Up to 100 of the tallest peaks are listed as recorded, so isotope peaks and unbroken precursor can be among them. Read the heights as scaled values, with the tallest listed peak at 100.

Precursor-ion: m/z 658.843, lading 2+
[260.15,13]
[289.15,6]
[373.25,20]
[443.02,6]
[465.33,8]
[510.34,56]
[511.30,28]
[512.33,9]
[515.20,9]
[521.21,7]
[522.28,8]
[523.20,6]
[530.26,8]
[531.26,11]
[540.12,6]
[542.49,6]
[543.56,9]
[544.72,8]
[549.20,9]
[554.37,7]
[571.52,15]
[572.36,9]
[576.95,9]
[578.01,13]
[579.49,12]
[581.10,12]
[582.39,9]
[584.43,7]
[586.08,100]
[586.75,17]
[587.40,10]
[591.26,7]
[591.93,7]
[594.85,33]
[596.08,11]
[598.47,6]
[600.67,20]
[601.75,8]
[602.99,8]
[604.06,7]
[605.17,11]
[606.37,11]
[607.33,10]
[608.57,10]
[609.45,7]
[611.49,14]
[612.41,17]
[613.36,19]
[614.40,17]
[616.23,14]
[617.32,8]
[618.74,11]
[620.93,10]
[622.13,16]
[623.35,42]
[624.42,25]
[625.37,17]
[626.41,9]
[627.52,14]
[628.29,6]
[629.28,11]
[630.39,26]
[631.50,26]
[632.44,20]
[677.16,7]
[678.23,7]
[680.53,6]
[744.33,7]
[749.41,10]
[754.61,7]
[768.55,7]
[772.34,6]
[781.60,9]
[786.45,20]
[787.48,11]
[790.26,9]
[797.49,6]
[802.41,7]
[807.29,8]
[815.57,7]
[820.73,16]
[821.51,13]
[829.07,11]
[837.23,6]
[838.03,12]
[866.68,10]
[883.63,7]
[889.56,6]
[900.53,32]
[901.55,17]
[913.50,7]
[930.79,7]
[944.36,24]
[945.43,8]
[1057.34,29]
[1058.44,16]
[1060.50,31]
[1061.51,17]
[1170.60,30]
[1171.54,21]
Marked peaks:
260.15  y2+
373.25  y3+
510.34  y4+
623.35  y5+
786.45  y6+
900.53  y7+
1060.50  y8+
594.85  y9++
630.39  y10++
531.26  b5+
807.29  b7+
944.36  b8+
586.08  b10++
677.16  b6-NH3+
790.26  b7-NH3+
1170.60  b10+ or y9-H2O+
787.48  y6+ iso1
901.55  y7+ iso1
945.43  b8+ iso1
1061.51  y8+ iso1
Interpretation: GAQC[Carbamidomethyl]NYLHIIK (0.99)
Mods: carbamidomethylation on C4 | Chemical formula: C58H93N17O16S | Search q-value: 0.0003 | Source protein: U2 splicing auxiliary factor (TCDM_09941, V5D4H1) | Residues: 154-164

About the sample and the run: The sample was prepared from Trypanosoma cruzi Dm28c. Sample details: strain: Dm28c; treatment: pull-down bait TcSub2. Proteolysis was carried out with trypsin. The instrument used was LTQ Orbitrap XL ETD. Fragments were measured at unit resolution, so match them within 0.5 m/z.